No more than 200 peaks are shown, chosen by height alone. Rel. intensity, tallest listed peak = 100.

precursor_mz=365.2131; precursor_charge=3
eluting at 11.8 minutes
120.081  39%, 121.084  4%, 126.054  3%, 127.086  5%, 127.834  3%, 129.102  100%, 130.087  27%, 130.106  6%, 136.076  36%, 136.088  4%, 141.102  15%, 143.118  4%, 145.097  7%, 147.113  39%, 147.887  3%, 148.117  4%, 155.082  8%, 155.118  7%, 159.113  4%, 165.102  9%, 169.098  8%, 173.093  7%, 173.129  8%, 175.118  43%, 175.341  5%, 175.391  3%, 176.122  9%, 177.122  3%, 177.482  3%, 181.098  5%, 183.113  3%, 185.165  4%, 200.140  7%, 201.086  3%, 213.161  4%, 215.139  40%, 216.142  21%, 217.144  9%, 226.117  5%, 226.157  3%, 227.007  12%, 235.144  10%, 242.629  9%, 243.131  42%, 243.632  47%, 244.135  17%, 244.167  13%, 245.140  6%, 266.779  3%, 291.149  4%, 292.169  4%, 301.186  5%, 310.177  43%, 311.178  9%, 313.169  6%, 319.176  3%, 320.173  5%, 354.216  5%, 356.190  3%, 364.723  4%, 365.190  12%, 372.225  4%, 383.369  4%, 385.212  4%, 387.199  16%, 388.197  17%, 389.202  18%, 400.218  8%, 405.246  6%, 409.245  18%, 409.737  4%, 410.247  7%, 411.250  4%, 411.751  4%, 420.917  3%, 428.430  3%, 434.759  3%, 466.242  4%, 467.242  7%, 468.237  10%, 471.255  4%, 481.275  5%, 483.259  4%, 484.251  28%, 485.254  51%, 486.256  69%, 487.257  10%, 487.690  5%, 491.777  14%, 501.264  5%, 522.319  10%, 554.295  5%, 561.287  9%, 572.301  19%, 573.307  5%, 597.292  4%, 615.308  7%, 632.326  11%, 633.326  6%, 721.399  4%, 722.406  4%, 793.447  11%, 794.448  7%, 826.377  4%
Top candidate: TAKAEAIVYK
Conf.: confident
Modifications: none
Formula: C50H84N12O15
Mass error: -0.4 ppm
Matched intensity: 33%
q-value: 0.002
Protein: Small ribosomal subunit protein uS9m (MRPS9, P82933)
Residues: 278-287
Order not shown by the fragments: T1-A2
Fragment assignments: y1-H2O = 129.10, y1-NH3 = 130.09, y1-H2O iso1 = 130.11, Y immonium = 136.08, a2 = 145.10, y1 = 147.11, y1 iso1 = 148.12, b2-H2O = 155.08, b2 = 173.09, b3 = 301.19, y2 = 310.18, y2 iso1 = 311.18, b4-H2O = 354.22, b4 = 372.23, internal AKAE = 400.22, y3 = 409.25, y3 iso1 = 410.25, y3 iso2 = 411.25, b5-H2O = 483.26, b5 = 501.26, y4 = 522.32, b6-H2O = 554.30, b6 = 572.30, b6 iso1 = 573.31, y7 = 793.45, y7 iso1 = 794.45

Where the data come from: The sample was obtained from Homo sapiens. Digestion: trypsin. Mass spectrometer: Orbitrap Exploris 480. Fragmentation method: HCD.